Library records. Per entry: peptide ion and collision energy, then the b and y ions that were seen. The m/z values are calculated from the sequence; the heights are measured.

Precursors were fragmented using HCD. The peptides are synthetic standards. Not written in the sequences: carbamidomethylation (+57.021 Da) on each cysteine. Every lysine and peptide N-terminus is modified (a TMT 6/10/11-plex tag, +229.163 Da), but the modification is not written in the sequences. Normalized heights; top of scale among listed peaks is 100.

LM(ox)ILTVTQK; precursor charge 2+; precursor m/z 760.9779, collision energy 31
343.254|88 <b1>
376.276|62 <y1>
490.290|38 <b2>
504.334|38 <y2>
603.374|25 <b3>
605.382|100 <y3>
704.450|62 <y4>
716.458|38 <b4>
805.498|88 <y5>
817.505|25 <b5>
916.574|25 <b6>
918.582|75 <y6>
1031.666|38 <y7>
1178.702|25 <y8>

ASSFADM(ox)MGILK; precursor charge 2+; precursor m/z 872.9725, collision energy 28
301.207|38 <b1>
376.276|83 <y1>
388.239|22 <b2>
475.271|21 <b3>
489.360|48 <y2>
602.444|10 <y3>
622.340|26 <b4>
659.465|30 <y4>
693.377|25 <b5>
790.506|20 <y5>
808.404|100 <b6>
937.541|51 <y6>
955.439|9 <b7>
1052.568|9 <y7>
1086.480|10 <b8>
1123.605|10 <y8>
1143.501|7 <b9>
1256.585|23 <b10>
1270.674|5 <y9>
1357.706|9 <y10>
1369.669|25 <b11>
1444.738|13 <y11>

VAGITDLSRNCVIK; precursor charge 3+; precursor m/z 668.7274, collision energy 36
329.239|29 <b1>
376.276|57 <y1>
400.276|14 <b2>
457.297|14 <b3>
489.360|26 <y2>
553.321|2 <y7++>
570.381|17 <b4>
571.840|7 <b9++>
588.428|10 <y3>
609.863|100 <y8++>
628.862|2 <b10++>
667.377|5 <y9++>
671.429|7 <b5>
717.900|7 <y10++>
748.459|10 <y4>
758.411|7 <b12++>
774.443|2 <y11++>
786.456|64 <b6>
802.953|19 <y12++>
814.953|19 <b13++>
838.472|48 <y13++>
862.502|14 <y5>
899.540|7 <b7>
1256.716|2 <b10>
1434.794|2 <y10>

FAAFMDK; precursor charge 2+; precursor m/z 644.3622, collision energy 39
376.276|100 <y1>
377.239|57 <b1>
448.276|54 <b2>
491.303|25 <y2>
519.313|47 <b3>
622.343|26 <y3>
666.381|32 <b4>
769.412|27 <y4>
797.422|12 <b5>
840.449|26 <y5>
911.486|30 <y6>
912.449|40 <b6>

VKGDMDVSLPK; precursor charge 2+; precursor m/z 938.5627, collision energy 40
329.239|14 <b1>
376.276|24 <y1>
473.328|100 <y2>
552.810|23 <b6++>
586.413|5 <y3>
602.344|5 <b7++>
645.860|7 <b8++>
673.445|6 <y4>
686.497|13 <b2>
702.402|3 <b9++>
743.518|3 <b3>
772.513|6 <y5>
858.545|22 <b4>
989.585|3 <b5>
1018.580|3 <y7>
1104.612|29 <b6>
1133.607|2 <y8>
1190.629|1 <y9>
1203.681|5 <b7>
1290.713|7 <b8>
1403.797|2 <b9>

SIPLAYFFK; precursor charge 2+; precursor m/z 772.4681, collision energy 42
317.202|100 <b1>
376.276|24 <y1>
417.242|6 <y4++>
430.286|41 <b2>
523.344|23 <y2>
527.339|4 <b3>
640.423|11 <b4>
670.413|19 <y3>
711.460|13 <b5>
833.476|11 <y4>
874.524|5 <b6>
904.513|9 <y5>
1017.597|3 <y6>
1021.592|1 <b7>
1114.650|14 <y7>

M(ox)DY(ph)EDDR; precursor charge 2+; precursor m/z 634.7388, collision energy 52
175.119|100 <y1>
290.146|89 <y2>
405.173|7 <y3>
492.233|3 <b2>
534.215|2 <y4>
777.245|5 <y5>
892.272|2 <y6>

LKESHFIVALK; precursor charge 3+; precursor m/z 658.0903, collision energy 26
376.276|2 <y1>
489.360|2 <y2>
527.326|4 <b5++>
560.397|3 <y3>
600.861|8 <b6++>
657.403|100 <b7++>
659.465|4 <y4>
706.937|5 <b8++>
742.456|4 <b9++>
772.549|3 <y5>
798.997|1 <b10++>
919.618|1 <y6>